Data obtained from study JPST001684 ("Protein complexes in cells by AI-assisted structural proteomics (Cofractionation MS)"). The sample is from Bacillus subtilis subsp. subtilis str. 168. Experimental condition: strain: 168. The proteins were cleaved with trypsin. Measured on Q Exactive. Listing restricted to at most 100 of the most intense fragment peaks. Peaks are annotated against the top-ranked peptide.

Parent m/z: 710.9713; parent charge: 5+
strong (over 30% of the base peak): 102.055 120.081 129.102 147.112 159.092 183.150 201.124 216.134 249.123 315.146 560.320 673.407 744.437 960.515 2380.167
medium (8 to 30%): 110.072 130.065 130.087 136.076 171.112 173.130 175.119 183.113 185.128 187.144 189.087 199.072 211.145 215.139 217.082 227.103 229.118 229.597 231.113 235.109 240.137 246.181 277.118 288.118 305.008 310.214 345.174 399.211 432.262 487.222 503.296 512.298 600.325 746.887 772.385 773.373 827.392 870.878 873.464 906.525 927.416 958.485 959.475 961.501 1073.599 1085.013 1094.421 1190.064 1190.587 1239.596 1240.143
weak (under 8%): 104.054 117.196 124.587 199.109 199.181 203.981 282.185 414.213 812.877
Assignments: 147.112: y1+ +K | 246.181: y2+ +V | 432.262: y3+ +W | 503.296: y4+ +A | 560.320: y5+ +G | 673.407: y6+ +L | 744.437: y7+ +A | 960.515: y9+ +SE | 1073.599: y10+ +I | 216.134: b2+ +SK | 345.174: b3+ +E | 1085.013: b19++ | 129.102: y1-H2O+ | 130.087: y1-NH3+ | 199.109: b2-NH3+ | 399.211: b7-NH3++ | 288.118: internal-SEA | 310.214: internal-PIV | 315.146: internal-GAW | 414.213: internal-GAWV | 102.055: immonium E | 110.072: immonium H | 136.076: immonium Y | 159.092: immonium W
Peptide candidates:
1. SKEIIDQTSHYGANNYHPLPIVISEALGAWVK, 90%
PTMs: none
Elemental formula: C162H248N42O48
Monoisotopic mass: 3549.8256 Da
Error: -1.5 ppm
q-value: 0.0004
Source protein: Ornithine aminotransferase (rocD, P38021)
Position in protein: 7-38
Organism: Bacillus subtilis
Order not shown by the fragments: S1-K2, I4-L19, P20-V22, S24-E25